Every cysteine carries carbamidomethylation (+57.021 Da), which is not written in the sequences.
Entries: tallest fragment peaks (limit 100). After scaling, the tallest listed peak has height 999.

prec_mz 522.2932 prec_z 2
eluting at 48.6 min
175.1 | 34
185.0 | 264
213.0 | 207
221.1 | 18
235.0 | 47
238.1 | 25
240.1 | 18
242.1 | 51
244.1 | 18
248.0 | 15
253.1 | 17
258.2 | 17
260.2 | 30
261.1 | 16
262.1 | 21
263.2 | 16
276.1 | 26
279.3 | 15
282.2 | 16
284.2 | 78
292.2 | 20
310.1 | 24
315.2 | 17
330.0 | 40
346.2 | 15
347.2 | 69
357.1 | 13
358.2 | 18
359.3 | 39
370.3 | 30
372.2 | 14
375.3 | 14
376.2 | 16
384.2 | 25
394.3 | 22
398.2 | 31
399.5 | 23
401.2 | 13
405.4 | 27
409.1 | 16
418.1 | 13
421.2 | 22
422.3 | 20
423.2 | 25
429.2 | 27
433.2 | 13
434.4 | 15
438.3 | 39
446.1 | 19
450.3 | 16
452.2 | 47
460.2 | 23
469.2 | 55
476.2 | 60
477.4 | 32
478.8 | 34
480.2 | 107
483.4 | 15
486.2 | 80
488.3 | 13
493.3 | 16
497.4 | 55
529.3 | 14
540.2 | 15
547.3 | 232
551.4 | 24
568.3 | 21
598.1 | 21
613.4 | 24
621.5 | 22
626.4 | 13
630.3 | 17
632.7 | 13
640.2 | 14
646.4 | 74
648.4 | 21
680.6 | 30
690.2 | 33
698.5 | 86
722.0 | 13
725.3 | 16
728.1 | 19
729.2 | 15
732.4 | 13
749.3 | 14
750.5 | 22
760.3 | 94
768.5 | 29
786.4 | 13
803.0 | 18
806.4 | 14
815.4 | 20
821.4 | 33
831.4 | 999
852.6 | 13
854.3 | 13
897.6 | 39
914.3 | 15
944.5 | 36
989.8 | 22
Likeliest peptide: VIANVAEAEK, 99%
PTMs: none
Formula: C45H78N12O16
Calculated mass: 1042.5659 Da
Precursor error: +5.7 ppm
Backbone bonds with an ion: 9 of 9
From protein: Aldehyde dehydrogenase family protein (CGC20_26690, A0A3S7WZ18)
Taxon: Leishmania donovani
Order not shown by the fragments: none
Labelled peaks:
| m/z | ion |
|---|---|
| 276.1 | y2 |
| 347.2 | y3 |
| 476.2 | y4 |
| 547.3 | y5 |
| 760.3 | y7 |
| 831.4 | y8 |
| 944.5 | y9 |
| 213.0 | b2 |
| 284.2 | b3 |
| 398.2 | b4 |
| 497.4 | b5 |
| 568.3 | b6 |
| 768.5 | b8 |
| 897.6 | b9 |
| 480.2 | b5-NH3 |
| 551.4 | b6-NH3 |
| 185.0 | a2 |
| 370.3 | a4 |

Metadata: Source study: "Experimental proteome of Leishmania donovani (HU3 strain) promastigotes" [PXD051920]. The sample was prepared from Leishmania donovani. Mid-log promastigotes lysed in SDS/urea buffer; S-Trap trypsin digestion or short-run SDS-PAGE in-gel digestion with trypsin or chymotrypsin; C18 desalting; nanoLC (180 min gradient, C18) on LTQ-Orbitrap Velos Pro, top-20 DDA with dynamic exclusion. Experimental condition: strain: HU3; material: promastigote cells; time: mid-logarithmic growth phase; medium: RPMI with 10% fetal bovine serum and hemin. The peptides result from digestion with trypsin. Spectrometer: LTQ Orbitrap Velos. Fragment masses are of low resolution, good to about 0.5 m/z.